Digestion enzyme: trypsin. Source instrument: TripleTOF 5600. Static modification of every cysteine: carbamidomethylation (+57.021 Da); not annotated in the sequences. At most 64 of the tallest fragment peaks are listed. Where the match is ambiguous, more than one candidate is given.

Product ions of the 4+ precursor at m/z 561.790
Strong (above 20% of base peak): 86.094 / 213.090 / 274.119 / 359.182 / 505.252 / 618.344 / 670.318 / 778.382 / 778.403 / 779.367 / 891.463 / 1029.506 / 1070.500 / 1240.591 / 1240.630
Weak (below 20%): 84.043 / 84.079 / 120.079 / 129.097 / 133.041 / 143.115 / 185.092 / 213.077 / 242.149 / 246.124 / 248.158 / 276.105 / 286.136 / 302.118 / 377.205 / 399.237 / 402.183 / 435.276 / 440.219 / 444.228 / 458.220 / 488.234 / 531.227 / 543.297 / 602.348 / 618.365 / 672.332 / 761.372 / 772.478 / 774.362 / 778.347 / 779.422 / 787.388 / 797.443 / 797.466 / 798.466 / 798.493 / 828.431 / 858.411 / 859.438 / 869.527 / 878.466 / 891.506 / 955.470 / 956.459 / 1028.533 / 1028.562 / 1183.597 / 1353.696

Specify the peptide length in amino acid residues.
19 residues long.

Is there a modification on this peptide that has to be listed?
No reportable modification.

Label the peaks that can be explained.
y2 at 248.158; y3 at 377.205; y4 at 505.252; y5 at 618.344; y6 at 778.382; y7 at 891.463; b3 at 286.136; b7 at 828.431; b11 at 1240.591; y4-NH3 at 488.234; a2 at 143.115; internal CLQ at 402.183; internal CLQE at 531.227; internal WVKE at 543.297; imm. E-H2O at 84.043; imm. L/I at 86.094

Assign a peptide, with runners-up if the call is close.
  GLDWVKEEAPDILCLQETK [secure]

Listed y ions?
y2, y3, y4, y5, y6 and y7.

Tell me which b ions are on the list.
b3, b7 and b11.

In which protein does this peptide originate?
DNA repair nuclease/redox regulator APEX1 (APEX1, P27695), residues 80 to 98.

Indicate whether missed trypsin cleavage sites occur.
Cleavage did not occur after K6; the total is 1.